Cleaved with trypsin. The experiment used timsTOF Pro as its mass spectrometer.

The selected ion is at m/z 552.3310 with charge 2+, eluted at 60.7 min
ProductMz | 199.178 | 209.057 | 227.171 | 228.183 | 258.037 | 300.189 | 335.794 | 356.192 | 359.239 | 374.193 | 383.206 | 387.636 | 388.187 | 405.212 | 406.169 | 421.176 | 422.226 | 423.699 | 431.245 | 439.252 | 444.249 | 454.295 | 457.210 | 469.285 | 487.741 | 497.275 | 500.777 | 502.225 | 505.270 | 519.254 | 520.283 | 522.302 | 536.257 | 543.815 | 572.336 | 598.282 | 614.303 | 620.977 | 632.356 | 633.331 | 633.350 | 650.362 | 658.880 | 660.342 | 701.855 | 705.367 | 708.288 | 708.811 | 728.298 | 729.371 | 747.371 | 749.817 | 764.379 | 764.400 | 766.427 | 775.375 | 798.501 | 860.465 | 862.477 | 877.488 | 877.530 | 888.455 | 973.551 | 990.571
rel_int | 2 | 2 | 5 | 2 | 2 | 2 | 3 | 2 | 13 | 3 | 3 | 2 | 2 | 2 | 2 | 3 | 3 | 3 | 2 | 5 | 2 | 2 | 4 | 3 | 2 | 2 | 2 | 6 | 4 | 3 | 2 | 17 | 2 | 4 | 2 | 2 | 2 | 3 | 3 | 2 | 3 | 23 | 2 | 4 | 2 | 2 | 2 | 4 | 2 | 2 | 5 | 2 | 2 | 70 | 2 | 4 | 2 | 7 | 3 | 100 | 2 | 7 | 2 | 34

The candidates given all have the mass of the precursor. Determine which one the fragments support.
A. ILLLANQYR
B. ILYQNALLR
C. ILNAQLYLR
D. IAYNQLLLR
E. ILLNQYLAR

Answer: E

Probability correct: 0.99
Fragment assignments:
877.488,y(7)
764.400,y(6)
990.571,y(8)
650.362,y(5)
522.302,y(4)
359.239,y(3)
860.465,y(7)-17
747.371,y(6)-17
439.252,y(7)^2
505.270,y(4)-17
543.815,p-17^2
374.193,y(6)-17^2
519.254,int. LNQY
406.169,int. NQY
405.212,int. QYL
356.192,int. LNQ
633.331,y(5)-17
973.551,y(8)-17
199.178,a(2)